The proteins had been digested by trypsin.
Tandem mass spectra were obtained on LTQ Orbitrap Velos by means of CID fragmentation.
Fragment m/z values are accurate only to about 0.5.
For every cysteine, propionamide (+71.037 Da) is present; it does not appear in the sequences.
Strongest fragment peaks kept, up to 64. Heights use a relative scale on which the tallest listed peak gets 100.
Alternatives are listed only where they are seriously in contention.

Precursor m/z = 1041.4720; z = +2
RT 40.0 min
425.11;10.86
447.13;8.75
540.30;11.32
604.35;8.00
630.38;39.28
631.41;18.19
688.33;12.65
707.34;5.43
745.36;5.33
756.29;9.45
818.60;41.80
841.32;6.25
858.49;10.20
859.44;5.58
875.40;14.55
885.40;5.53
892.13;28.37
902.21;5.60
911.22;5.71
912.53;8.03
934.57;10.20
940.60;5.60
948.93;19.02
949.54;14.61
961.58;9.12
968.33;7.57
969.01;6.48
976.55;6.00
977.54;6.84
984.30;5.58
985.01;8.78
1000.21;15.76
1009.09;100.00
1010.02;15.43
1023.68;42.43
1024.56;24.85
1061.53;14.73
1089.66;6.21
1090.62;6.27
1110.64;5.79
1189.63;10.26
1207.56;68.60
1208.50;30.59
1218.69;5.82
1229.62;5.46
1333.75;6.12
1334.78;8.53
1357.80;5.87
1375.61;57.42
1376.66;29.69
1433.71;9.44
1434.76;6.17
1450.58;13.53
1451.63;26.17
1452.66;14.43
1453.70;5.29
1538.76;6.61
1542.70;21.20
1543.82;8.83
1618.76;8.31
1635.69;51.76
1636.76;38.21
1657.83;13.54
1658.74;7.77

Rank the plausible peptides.
  NANFPYPAPPKETDDYDK (99%)

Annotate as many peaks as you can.
- 425.11: y3+
- 447.13: b4+
- 540.30: y4+
- 604.35: y10++
- 688.33: y12++
- 707.34: b6+
- 756.29: y6+
- 818.60: y14++
- 858.49: b8-NH3+
- 859.44: b8-NH3+ M+1
- 875.40: b8+
- 885.40: y7+
- 892.13: y15++
- 948.93: y16++
- 1207.56: y10+
- 1208.50: y10+ M+1
- 1375.61: y12+
- 1376.66: y12+ M+1
- 1538.76: y13+
- 1542.70: b14+
- 1543.82: b14+ M+1
- 1618.76: y14-NH3+
- 1635.69: y14+
- 1636.76: y14+ M+1
- 1657.83: b15+
- 1658.74: b15+ M+1

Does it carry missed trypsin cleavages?
n = 1; after K11.